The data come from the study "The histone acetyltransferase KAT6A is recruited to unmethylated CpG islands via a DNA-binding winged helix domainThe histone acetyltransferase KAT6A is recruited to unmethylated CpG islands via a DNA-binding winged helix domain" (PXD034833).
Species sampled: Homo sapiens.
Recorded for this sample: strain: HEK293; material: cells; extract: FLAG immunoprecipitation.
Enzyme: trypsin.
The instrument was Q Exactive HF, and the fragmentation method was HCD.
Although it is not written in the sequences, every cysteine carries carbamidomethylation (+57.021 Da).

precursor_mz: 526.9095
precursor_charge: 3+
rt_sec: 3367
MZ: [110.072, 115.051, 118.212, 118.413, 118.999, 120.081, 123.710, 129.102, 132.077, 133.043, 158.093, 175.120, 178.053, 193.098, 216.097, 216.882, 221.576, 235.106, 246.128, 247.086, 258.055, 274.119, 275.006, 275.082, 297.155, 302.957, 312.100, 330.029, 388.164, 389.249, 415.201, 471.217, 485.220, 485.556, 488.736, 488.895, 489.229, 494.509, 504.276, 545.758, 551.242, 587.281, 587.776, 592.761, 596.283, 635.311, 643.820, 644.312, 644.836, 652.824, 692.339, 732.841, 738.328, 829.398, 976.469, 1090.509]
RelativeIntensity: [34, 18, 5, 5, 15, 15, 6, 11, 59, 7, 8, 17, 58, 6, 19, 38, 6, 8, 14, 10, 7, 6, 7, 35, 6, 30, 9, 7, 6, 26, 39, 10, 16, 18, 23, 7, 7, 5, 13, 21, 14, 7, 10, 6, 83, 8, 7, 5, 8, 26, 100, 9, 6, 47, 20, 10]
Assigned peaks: y6+ = 692.34, y10++ = 596.28, y7+ = 829.40, y7++ = 415.20, b2+ = 275.08, imm H = 110.07, y11++ = 652.82, y3+ = 389.25, y8++ = 488.74, y9++ = 545.76, y8+ = 976.47, int. TN = 216.10, y1+ = 175.12, imm F = 120.08, int. CL-CO = 246.13, y4+ = 504.28, y10-NH3++ = 587.78, a2+ = 247.09, y9+ = 1090.51, y12++ = 732.84, y1-NH3+ = 158.09, y5+ = 635.31, y12+++ 13C = 489.23, y11-H2O++ = 643.82, imm C(cam) = 133.04, b2-NH3+ = 258.06, y10-H2O++ = 587.28, y12+++ = 488.90, b3+ = 388.16, int. CL = 274.12, y11-NH3++ = 644.31
Rank 1: NCLTNFHGMDLTR
How sure: firm, 99%
Mods: only the fixed ones; Elemental formula: C65H103N21O21S2; Theoretical neutral mass: 1577.7079 Da; Matched intensity: 63%; Backbone bonds with an ion: 11 of 12; Protein match: Small ribosomal subunit protein eS1 (RPS3A, P61247); Residues: 95-107; Species: Homo sapiens; Stretches of unproven order: L11-T12